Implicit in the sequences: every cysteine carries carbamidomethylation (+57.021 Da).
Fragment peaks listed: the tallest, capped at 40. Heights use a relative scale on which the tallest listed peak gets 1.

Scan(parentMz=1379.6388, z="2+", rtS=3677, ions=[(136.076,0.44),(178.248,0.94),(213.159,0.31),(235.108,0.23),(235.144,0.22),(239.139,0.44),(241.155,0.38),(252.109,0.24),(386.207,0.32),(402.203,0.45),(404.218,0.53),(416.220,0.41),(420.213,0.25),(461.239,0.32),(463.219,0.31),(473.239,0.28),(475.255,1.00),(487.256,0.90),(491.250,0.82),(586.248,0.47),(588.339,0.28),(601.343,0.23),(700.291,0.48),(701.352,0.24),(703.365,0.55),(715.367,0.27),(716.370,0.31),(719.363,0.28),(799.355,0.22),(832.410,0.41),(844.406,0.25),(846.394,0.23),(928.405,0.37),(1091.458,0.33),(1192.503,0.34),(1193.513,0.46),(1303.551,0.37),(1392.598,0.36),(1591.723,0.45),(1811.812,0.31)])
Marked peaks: 586.25 y5; 700.29 y6; 799.36 y7; 928.41 y8; 1091.46 y9; 1192.50 y10; 1591.72 y14; 1811.81 y16; 420.21 b3; 491.25 b4; 719.36 b6; 1303.55 y11-NH3; 239.14 b2-H2O; 402.20 b3-H2O; 473.24 b4-H2O; 701.35 b6-H2O; 235.11 YA internal; 252.11 NH internal; 463.22 YALD internal; 136.08 imm(Y); 1193.51 y10 isotope
Matches:
1) (+42.01)-LTYALDEVGYSIAQTYEVNHTEEA (prob. 0.35)
2) something else (prob. 0.65)
Observed mass: 2757.263 Da

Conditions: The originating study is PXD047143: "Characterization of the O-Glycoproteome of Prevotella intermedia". The sample was sourced from Prevotella intermedia ATCC 25611 = DSM 20706. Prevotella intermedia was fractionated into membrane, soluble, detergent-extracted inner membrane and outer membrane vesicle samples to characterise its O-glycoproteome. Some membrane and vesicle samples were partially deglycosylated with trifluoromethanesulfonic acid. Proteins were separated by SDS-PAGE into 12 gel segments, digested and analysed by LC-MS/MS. Conditions of this sample: strain: ATCC 25611. Digestion of the proteins employed trypsin. The spectra were recorded on Orbitrap Fusion Lumos.